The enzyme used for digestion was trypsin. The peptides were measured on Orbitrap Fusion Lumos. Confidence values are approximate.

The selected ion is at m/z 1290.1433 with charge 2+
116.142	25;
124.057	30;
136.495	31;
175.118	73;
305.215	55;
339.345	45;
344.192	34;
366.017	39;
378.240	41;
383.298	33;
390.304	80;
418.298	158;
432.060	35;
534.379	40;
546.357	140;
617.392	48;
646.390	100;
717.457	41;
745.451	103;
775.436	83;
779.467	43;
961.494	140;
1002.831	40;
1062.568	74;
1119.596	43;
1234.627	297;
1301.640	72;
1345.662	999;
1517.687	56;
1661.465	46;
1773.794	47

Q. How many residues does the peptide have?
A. Peptide length = 22 residues.

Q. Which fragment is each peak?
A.
175.118: y1
646.390: y6
775.436: y7
961.494: y9
1345.662: y13
1517.687: y15
418.298: b1
546.357: b2
617.392: b3
745.451: b4
1062.568: b7
1119.596: b8
1234.627: b9
390.304: a1
717.457: a4
305.215: intact tag

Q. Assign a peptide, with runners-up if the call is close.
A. {"[TMTpro]-LQAQTSEGDPGTEGEEGTITVR": "99%"}

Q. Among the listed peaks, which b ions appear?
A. b1, b2, b3, b4, b7, b8 and b9.

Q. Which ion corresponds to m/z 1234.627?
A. mz=1234.627; ion=b9; description=the first 9 residues (LQAQTSEGD), charge 1+